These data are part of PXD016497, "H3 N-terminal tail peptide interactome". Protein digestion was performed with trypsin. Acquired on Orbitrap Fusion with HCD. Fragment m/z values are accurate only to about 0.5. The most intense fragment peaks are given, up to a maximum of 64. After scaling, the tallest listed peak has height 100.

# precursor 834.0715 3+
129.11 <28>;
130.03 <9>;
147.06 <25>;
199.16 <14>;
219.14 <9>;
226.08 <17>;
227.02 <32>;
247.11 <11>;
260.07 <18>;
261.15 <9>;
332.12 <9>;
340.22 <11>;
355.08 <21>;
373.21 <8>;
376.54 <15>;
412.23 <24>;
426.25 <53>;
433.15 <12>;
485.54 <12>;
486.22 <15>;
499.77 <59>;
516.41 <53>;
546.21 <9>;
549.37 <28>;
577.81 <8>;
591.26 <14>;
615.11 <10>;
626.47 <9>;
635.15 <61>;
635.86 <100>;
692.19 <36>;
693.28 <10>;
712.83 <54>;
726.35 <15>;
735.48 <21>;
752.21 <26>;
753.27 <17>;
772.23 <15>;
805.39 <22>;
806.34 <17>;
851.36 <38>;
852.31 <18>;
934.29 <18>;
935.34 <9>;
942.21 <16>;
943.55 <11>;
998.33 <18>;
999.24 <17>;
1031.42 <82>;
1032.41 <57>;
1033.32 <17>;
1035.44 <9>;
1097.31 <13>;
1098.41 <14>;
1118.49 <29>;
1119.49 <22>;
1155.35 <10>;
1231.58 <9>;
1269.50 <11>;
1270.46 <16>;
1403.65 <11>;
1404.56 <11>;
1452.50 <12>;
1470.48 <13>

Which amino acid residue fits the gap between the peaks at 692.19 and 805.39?
The interval measures 113.20 and matches leucine or isoleucine (L/I), residue mass 113.08.

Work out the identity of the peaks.
mz,ion
1031.42,y9
635.15,b11++
499.77,b8++
1032.41,y9 isotope
426.25,b7++
516.41,y9++
851.36,b7
692.19,y6
1118.49,y10
549.37,b9++
752.21,b6
147.06,y1
805.39,y7
1119.49,y10 isotope
735.48,b13++
260.07,y2
852.31,b7 isotope
998.33,b8
934.29,y8
376.54,b6++
726.35,b13-H2O++
591.26,y5
1097.31,b9
1403.65,y13
1269.50,b11
943.55,y17++
1404.56,y13 isotope
615.11,b5
693.28,y6 isotope
935.34,y8 isotope
1231.58,y11
577.81,b10++

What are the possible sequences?
SQDHFHVFVGDLSPEITTDDIK (0.99)

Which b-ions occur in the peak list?
b5, b6, b7, b8, b9, b10, b11 and b13.

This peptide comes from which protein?
Cytotoxic granule associated RNA binding protein TIA1 (tia1.L, Q68EU5), residues 102 to 123.

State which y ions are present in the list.
y1, y2, y5, y6, y7, y8, y9, y10, y11, y13 and y17.